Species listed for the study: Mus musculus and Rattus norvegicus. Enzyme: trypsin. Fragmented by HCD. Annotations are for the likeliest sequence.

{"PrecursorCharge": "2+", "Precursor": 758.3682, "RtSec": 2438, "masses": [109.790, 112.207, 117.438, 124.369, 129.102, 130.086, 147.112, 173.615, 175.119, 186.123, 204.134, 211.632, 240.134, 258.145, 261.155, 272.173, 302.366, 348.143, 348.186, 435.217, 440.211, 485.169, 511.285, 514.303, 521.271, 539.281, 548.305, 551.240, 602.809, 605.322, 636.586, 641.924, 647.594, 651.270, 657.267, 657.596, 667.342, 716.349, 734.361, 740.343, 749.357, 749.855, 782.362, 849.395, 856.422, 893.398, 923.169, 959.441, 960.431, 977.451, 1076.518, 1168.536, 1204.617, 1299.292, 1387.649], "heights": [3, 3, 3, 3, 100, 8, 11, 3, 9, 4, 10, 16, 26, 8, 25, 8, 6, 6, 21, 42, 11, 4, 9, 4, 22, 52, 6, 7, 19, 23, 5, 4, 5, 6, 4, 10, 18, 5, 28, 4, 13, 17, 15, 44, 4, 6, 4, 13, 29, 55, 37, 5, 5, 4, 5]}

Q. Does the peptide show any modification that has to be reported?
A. Yep: cyclisation to pyroglutamate on the N-terminus.

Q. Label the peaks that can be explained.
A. 147.112: y1 | 204.134: y2 | 261.155: y3 | 348.186: y4 | 435.217: y5 | 548.305: y6 | 605.322: y7 | 734.361: y8 | 849.395: y9 | 977.451: y10 | 1076.518: y11 | 1204.617: y12 | 602.809: y12++ | 440.211: b4 | 539.281: b5 | 667.342: b6 | 782.362: b7 | 1168.536: b11 | 129.102: y1-H2O | 130.086: y1-NH3 | 186.123: y2-H2O | 716.349: y8-H2O | 959.441: y10-H2O | 960.431: y10-NH3 | 1387.649: y14-NH3 | 521.271: b5-H2O | 893.398: b8-H2O | 511.285: a5 | 749.357: parent-H2O++ | 749.855: parent-NH3++ | 240.134: int. EK-H2O | 258.145: int. EK

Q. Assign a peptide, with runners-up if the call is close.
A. (pyro)-QAEKVQDEGISSGGK [confident, 99%]

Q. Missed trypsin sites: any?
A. 1 missed, following K4.